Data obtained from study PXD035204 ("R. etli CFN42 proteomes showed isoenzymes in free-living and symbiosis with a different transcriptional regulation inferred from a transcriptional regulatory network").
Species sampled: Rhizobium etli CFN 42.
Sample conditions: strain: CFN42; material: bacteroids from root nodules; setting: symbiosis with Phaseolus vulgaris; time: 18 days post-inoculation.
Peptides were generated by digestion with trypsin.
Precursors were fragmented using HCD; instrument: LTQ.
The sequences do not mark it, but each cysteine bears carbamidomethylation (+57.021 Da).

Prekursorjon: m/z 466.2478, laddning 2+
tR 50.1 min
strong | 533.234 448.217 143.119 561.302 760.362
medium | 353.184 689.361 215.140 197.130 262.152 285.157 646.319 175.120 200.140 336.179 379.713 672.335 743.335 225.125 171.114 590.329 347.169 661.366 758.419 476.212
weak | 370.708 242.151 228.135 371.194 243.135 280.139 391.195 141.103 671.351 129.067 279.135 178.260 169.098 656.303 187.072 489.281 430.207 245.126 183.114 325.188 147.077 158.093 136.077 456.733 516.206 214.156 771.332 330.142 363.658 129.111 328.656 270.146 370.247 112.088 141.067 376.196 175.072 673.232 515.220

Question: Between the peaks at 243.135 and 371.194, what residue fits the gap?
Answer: A difference of 128.059 is observed; it matches glutamine (Q), residue mass 128.059.

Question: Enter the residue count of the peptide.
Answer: 8 residues long.

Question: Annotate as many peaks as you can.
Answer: 175.120: y1 +R; 262.152: y2 +S; 391.195: y3 +E; 448.217: y4 +G; 561.302: y5 +L; 689.361: y6 +Q; 243.135: b2 +EL; 371.194: b3 +Q; 158.093: y1-NH3; 245.126: y2-NH3; 430.207: y4-H2O; 671.351: y6-H2O; 672.335: y6-NH3; 336.179: y6-H2O²⁺; 225.125: b2-H2O; 353.184: b3-H2O; 215.140: a2; 187.072: internal GE; 214.156: internal LQ-CO; 242.151: internal LQ; 112.088: immonium R-NH3

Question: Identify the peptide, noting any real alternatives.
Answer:
1. ELQLGESR (confidence 99%)
Probably mixed in: GINLGEGDR [z=2] - 171.114: b2; 285.157: b3; 347.169: y3; 476.212: y4; 533.234: y5; 646.319: y6; 760.362: y7